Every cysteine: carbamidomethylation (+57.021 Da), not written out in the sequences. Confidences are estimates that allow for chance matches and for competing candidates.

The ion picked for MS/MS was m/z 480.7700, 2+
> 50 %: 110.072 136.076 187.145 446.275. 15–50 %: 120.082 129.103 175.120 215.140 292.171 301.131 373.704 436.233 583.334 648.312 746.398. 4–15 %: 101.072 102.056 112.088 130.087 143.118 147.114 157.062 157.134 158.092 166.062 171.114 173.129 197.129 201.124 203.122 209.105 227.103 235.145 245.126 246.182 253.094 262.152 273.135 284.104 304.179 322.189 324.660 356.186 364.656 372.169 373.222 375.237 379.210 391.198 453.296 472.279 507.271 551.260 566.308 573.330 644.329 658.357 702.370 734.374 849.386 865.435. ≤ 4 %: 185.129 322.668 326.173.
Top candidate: TLYHALSR [99%]
PTMs: none
Formula: C43H69N13O12
Explained intensity: 67%
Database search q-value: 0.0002
From protein: Gvp36p (GVP36, Q5A473)
Position in protein: 136-143
Species: Candida albicans
Labelled peaks:
187.145  a_2
136.076  immonium Y
110.072  immonium H
446.275  y_4
292.171  y_5++
746.398  y_6
583.334  y_5
175.120  y_1
215.140  b_2
301.131  internal-YH
373.704  y_6++
375.237  y_3
209.105  internal-HA
173.129  internal-LS-CO
273.135  internal-YH-CO
372.169  internal-YHA
262.152  y_2
201.124  internal-LS
245.126  y_2-NH3
322.189  internal-HAL
158.092  y_1-NH3
112.088  immonium R-NH3
157.134  internal-AL-CO
566.308  y_5-NH3
197.129  b_2-H2O
185.129  internal-AL

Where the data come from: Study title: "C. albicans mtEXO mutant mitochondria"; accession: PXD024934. organism=Candida albicans. Proteolytic enzyme: trypsin. Spectra were acquired by HCD fragmentation; the instrument was LTQ Orbitrap Elite.